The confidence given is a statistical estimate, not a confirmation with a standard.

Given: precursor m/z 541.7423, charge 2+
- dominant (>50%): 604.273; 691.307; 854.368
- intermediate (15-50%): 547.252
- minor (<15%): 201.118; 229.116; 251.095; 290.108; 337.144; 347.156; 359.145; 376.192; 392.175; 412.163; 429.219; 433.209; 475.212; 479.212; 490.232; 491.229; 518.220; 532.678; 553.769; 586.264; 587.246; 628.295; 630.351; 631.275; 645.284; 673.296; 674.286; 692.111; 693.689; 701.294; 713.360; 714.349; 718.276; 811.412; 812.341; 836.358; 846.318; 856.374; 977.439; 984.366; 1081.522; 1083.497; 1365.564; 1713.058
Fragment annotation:
* 376.192 = y4
* 433.209 = y5 +G
* 490.232 = y6 +G
* 547.252 = y7 +G
* 604.273 = y8 +G
* 691.307 = y9 +S
* 854.368 = y10 +Y
* 229.116 = b2 +DI
* 392.175 = b3 +Y
* 479.212 = b4 +S
* 586.264 = y8-H2O
* 587.246 = y8-NH3
* 673.296 = y9-H2O
* 674.286 = y9-NH3
* 836.358 = y10-H2O
* 518.220 = b5-H2O
* 201.118 = a2
* 491.229 = y6 isotope
Best candidate: DIYSGGGGGGSR
Probability: 99%
Molecular formula: C43H67N15O18
Monoisotopic mass: 1081.4789 Da
Precursor error: -8.1 ppm
Share of listed intensity explained: 87%
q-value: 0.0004
Source protein: Heterogeneous nuclear ribonucleoprotein A0 (HNRNPA0, Q13151)
Residues: 178-189
Species: Homo sapiens
Precursor neutral mass: 1081.470 Da
Residues the ladder does not order: D1-I2, G9-R12

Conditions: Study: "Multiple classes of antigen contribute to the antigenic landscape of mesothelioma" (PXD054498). organism=Homo sapiens. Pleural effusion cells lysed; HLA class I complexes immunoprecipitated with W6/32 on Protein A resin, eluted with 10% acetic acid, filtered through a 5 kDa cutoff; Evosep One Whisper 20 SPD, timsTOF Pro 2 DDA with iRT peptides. The sample: material: pleural effusion cells; clinical group: epithelioid malignant pleural mesothelioma; extract: HLA class I peptides (W6/32 immunoprecipitation). Protease treatment was omitted before the peptides were measured. Tandem mass spectra were obtained on Bruker Daltonics timsTOF series.